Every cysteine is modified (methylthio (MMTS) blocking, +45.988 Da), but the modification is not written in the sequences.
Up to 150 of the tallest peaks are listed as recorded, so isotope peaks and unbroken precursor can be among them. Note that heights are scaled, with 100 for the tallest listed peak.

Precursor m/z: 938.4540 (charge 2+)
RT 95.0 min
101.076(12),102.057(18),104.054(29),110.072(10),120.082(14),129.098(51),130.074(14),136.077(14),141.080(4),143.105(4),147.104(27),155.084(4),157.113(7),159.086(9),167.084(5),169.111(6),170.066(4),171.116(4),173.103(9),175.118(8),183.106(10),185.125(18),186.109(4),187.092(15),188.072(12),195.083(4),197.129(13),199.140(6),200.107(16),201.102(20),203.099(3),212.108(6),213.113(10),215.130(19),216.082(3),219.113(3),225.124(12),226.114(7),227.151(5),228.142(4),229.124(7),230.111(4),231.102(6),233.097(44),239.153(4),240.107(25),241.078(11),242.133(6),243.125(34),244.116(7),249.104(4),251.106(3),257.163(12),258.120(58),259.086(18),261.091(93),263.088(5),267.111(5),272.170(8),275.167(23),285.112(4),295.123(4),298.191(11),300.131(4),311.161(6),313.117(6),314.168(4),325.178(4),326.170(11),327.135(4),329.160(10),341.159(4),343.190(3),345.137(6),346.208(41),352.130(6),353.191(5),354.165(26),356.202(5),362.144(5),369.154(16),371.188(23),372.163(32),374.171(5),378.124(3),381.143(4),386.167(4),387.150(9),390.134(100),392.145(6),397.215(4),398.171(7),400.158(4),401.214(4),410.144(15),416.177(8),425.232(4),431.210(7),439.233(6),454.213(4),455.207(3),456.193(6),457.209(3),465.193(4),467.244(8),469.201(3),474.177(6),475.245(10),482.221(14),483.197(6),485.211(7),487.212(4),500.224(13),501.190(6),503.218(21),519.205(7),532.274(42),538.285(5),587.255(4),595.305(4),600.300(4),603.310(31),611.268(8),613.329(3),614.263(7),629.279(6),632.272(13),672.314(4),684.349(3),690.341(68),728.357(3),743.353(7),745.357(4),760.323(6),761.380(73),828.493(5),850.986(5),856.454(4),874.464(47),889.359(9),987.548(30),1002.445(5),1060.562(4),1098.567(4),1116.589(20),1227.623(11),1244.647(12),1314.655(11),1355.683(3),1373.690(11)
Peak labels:
346.208	y(3)+ +AQK
532.274	y(5)+ +GE
603.310	y(6)+ +A
690.341	y(7)+ +S
761.380	y(8)+ +A
874.464	y(9)+ +L
987.548	y(10)+ +L
1116.589	y(11)+ +E
1244.647	y(12)+ +Q
1373.690	y(13)+ +E
261.091	b(2)+ +ME
390.134	b(3)+ +E
503.218	b(4)+ +L
760.323	b(6)+ +EQ
889.359	b(7)+ +E
1002.445	b(8)+ +L
257.163	y(2)-H2O+
856.454	y(9)-H2O+
1227.623	y(12)-NH3+
1355.683	y(13)-H2O+
485.211	b(4)-H2O+
233.097	a(2)+
386.167	internal-GEAQ
387.150	internal-EQE
102.057	imm(E)
104.054	imm(M)
Ranking: {"MEELEQELLASAGEAQK": 0.99}
Mods: none | Monoisotopic mass: 1874.8932 Da | Error: +0.2 ppm | Share of listed intensity explained: 41% | Bond coverage: 12 of 16 | From protein: WIT1/2 N-terminal helical bundle domain-containing protein (KY290_032747, A0ABQ7UEK9) | Order not shown by the fragments: M1-E2, G13-E14, A15-K17

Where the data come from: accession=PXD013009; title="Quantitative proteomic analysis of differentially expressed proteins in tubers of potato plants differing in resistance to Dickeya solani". The sample was sourced from Solanum tuberosum. Conditions of this sample: material: tuber tissue. Proteolysis was carried out with trypsin. Recorded on Q Exactive.